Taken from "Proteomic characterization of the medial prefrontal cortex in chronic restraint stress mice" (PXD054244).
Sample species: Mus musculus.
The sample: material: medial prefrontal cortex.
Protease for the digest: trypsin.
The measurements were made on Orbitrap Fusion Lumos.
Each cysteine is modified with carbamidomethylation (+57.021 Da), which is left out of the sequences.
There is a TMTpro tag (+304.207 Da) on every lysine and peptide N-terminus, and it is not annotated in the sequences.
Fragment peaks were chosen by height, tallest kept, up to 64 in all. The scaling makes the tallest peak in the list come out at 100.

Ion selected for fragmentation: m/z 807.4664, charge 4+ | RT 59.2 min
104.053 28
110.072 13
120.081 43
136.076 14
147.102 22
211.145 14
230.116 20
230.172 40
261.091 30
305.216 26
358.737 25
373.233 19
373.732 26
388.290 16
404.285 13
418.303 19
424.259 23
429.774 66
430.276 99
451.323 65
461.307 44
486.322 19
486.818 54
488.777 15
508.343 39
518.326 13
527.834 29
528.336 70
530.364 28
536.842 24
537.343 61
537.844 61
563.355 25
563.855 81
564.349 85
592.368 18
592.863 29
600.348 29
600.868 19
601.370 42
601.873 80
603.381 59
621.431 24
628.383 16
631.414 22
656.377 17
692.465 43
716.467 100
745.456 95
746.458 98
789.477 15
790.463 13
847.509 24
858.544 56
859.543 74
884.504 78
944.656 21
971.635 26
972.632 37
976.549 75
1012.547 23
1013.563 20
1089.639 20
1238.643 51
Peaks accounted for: imm. M 104.053 | cleaved tag 305.216 | b1 418.303 | y6 600.348 | b3 603.381 | b4 716.467 | b5 847.509 | y14^2+ 884.504 | b6 976.549 | y10 1012.547 | b7 1089.639 | y12 1238.643
Leading candidate: LQGIMELLGSIPKPEPVTDVSAPAR
How sure: 90%
Lower-ranked matches: nothing close
Mods: only the fixed ones
Theoretical neutral mass: 3225.8292 Da
Precursor error: +2.3 ppm
Explained intensity: 21%
Cleavages seen: 10 of 24
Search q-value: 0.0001
Protein match: Intermembrane lipid transfer protein VPS13A (Vps13a, Q5H8C4)
Position in protein: 780-804
Taxon: Mus musculus
Residues the ladder does not order: Q2-G3, L8-I11, P12-K13, P14-E15, P16-D19, V20-R25